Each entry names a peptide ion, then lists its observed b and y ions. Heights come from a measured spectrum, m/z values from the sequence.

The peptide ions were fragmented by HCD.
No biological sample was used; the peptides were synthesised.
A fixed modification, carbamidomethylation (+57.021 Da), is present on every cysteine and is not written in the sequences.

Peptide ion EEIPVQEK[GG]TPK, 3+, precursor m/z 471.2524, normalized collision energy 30
147.113 (50) [y1]
244.166 (220) [y2]
259.092 (220) [b2]
345.213 (110) [y3]
372.177 (100) [b3]
422.730 (30) [y6^2]
469.229 (70) [b4]
472.264 (50) [y7^2]
520.790 (1000) [y8^2]
568.298 (30) [b5]
577.332 (90) [y9^2]
587.351 (140) [y4]
696.356 (40) [b6]
716.394 (300) [y5]
844.452 (460) [y6]
943.521 (120) [y7]
1040.573 (20) [y8]

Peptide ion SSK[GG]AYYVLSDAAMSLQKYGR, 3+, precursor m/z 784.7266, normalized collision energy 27
175.071 (20) [b2]
175.119 (40) [y1]
232.140 (30) [y2]
395.204 (20) [y3]
417.209 (250) [b3]
488.246 (150) [b4]
523.299 (30) [y4]
527.279 (50) [y9^2]
562.798 (60) [y10^2]
614.796 (30) [b10^2]
620.311 (40) [y11^2]
651.310 (100) [b5]
663.827 (120) [y12^2]
720.369 (290) [y13^2]
751.353 (30) [b13^2]
764.441 (40) [y6]
769.903 (310) [y14^2]
814.373 (60) [b6]
851.435 (600) [y15^2]
913.441 (70) [b7]
932.967 (840) [y16^2]
968.485 (1000) [y17^2]
982.514 (120) [y8]
1026.526 (50) [b8]
1053.551 (110) [y9]
1089.554 (70) [y18^2]
1124.588 (70) [y10]
1326.647 (100) [y12]
1439.731 (60) [y13]

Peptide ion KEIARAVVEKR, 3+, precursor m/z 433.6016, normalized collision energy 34
175.119 (340) [y1]
258.145 (10) [b2]
303.214 (240) [y2]
429.269 (10) [y7^2]
432.257 (20) [y3]
464.788 (80) [y8^2]
521.330 (460) [y9^2]
531.325 (40) [y4]
562.843 (20) [b10^2]
585.851 (1000) [y10^2]
630.393 (20) [y5]
701.430 (30) [y6]
867.541 (20) [b8]
996.584 (30) [b9]

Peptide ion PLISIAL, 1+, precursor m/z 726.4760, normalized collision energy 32
132.102 (13) [y1]
203.139 (128) [y2]
211.144 (885) [b2]
316.223 (13) [y3]
324.228 (295) [b3]
403.255 (38) [y4]
411.260 (1000) [b4]
524.344 (205) [b5]
595.381 (282) [b6]

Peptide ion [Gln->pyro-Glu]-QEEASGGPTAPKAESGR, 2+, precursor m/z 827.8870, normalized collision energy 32
175.119 (30) [y1]
232.140 (30) [y2]
241.082 (120) [b2]
319.172 (170) [y3]
370.124 (300) [b3]
408.222 (30) [y8^2]
441.162 (220) [b4]
448.215 (110) [y4]
507.272 (230) [y10^2]
519.252 (140) [y5]
528.194 (90) [b5]
535.783 (220) [y11^2]
564.294 (230) [y12^2]
585.215 (40) [b6]
607.810 (250) [y13^2]
642.237 (140) [b7]
643.328 (130) [y14^2]
647.347 (50) [y6]
707.850 (50) [y15^2]
744.400 (1000) [y7]
815.437 (210) [y8]
840.337 (20) [b9]
916.485 (70) [y9]
1013.537 (260) [y10]
1070.559 (150) [y11]
1127.580 (220) [y12]
1207.559 (30) [b13]
1214.612 (150) [y13]
1285.650 (10) [y14]
1336.602 (30) [b14]

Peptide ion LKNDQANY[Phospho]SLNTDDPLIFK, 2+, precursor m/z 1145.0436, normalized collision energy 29
242.186 (30) [b2]
294.181 (380) [y2]
356.229 (40) [b3]
407.265 (120) [y3]
599.315 (40) [b5]
617.402 (1000) [y5]
670.352 (60) [b6]
732.429 (120) [y6]
836.846 (50) [b14^2]
847.456 (60) [y7]
885.373 (60) [b15^2]
941.915 (60) [b16^2]
1024.454 (50) [y17^2]
1027.424 (60) [b8]
1062.547 (150) [y9]
1227.541 (120) [b10]
1262.663 (160) [y11]
1341.583 (50) [b11]
1557.658 (120) [b13]
1672.685 (400) [b14]
1690.772 (70) [y14]
1995.906 (50) [b17]

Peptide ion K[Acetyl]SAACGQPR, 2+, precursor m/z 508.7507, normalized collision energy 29
175.119 (40) [y1]
258.145 (370) [b2]
272.172 (480) [y2]
329.182 (310) [b3]
400.219 (170) [b4]
457.252 (320) [y4]
560.250 (20) [b5]
617.271 (500) [b6]
688.320 (590) [y6]
745.330 (70) [b7]
759.357 (1000) [y7]
846.389 (660) [y8]

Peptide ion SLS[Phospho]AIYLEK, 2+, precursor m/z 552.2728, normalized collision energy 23
147.113 (80) [y1]
201.123 (520) [b2]
276.155 (90) [y2]
368.122 (80) [b3]
389.239 (100) [y3]
439.159 (40) [b4]
508.757 (100) [y8^2]
665.387 (200) [y5]
715.306 (10) [b6]
736.424 (160) [y6]
828.390 (20) [b7]
903.422 (1000) [y7]
957.433 (10) [b8]

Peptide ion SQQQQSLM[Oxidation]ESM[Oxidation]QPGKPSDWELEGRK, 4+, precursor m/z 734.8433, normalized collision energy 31
147.113 (90) [y1]
216.098 (630) [b2]
301.685 (50) [y5^2]
344.156 (220) [b3]
360.235 (150) [y3]
459.246 (70) [y7^2]
472.215 (120) [b4]
489.278 (180) [y4]
500.260 (40) [y13^3]
600.274 (80) [b5]
602.362 (260) [y5]
608.801 (280) [y10^2]
663.983 (40) [y17^3]
672.849 (80) [y11^2]
687.306 (70) [b6]
712.994 (110) [y18^3]
731.405 (160) [y6]
749.886 (1000) [y13^2]
779.700 (70) [y20^3]
813.915 (60) [y14^2]
887.433 (170) [y15^2]
909.411 (100) [b16^2]
917.484 (200) [y7]
930.949 (130) [y16^2]
995.470 (220) [y17^2]
1068.988 (110) [y18^2]
1119.543 (50) [y9]
1125.530 (70) [y19^2]
1169.046 (90) [y20^2]
1216.596 (560) [y10]
1498.765 (60) [y13]

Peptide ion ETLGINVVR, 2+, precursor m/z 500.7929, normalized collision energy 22
175.119 (120) [y1]
231.098 (160) [b2]
274.187 (140) [y2]
300.695 (20) [y5^2]
329.206 (30) [y6^2]
344.182 (30) [b3]
373.256 (120) [y3]
385.748 (340) [y7^2]
401.203 (40) [b4]
436.272 (40) [y8^2]
487.299 (1000) [y4]
514.287 (30) [b5]
600.383 (170) [y5]
657.404 (690) [y6]
770.488 (320) [y7]
826.467 (10) [b8]

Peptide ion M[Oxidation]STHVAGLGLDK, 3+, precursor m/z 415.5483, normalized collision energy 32
147.113 (360) [y1]
188.116 (30) [y3^2]
216.626 (40) [y4^2]
235.075 (40) [b2]
237.094 (30) [b4^2]
262.140 (720) [y2]
273.168 (40) [y5^2]
286.628 (40) [b5^2]
322.147 (10) [b6^2]
375.224 (150) [y3]
407.200 (90) [b8^2]
432.245 (1000) [y4]
455.261 (180) [y9^2]
473.181 (220) [b4]
505.785 (50) [y10^2]
545.329 (120) [y5]
549.301 (50) [y11^2]
572.250 (40) [b5]
602.351 (540) [y6]
643.287 (20) [b6]
673.388 (680) [y7]
700.308 (60) [b7]
772.456 (240) [y8]
870.414 (20) [b9]
909.515 (30) [y9]

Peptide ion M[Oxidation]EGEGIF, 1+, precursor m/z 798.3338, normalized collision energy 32
166.086 (170) [y1]
277.085 (1000) [b2]
279.170 (90) [y2]
334.107 (450) [b3]
463.149 (480) [b4]
520.171 (450) [b5]
633.255 (100) [b6]

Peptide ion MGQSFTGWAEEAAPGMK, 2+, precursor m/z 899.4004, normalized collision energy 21
147.113 (50) [y1]
189.069 (30) [b2]
317.128 (240) [b3]
335.175 (40) [y3]
404.160 (120) [b4]
432.228 (1000) [y4]
503.265 (200) [y5]
551.228 (110) [b5]
574.302 (100) [y6]
652.276 (120) [b6]
703.344 (100) [y7]
709.297 (40) [b7]
805.369 (100) [y15^2]
832.387 (200) [y8]
833.880 (40) [y16^2]
895.377 (120) [b8]
903.424 (460) [y9]
966.414 (70) [b9]
1089.503 (190) [y10]
1095.456 (50) [b10]
1146.525 (420) [y11]
1224.499 (30) [b11]
1247.573 (500) [y12]
1295.536 (60) [b12]
1366.573 (270) [b13]
1394.641 (150) [y13]
1481.673 (180) [y14]
1651.688 (30) [b16]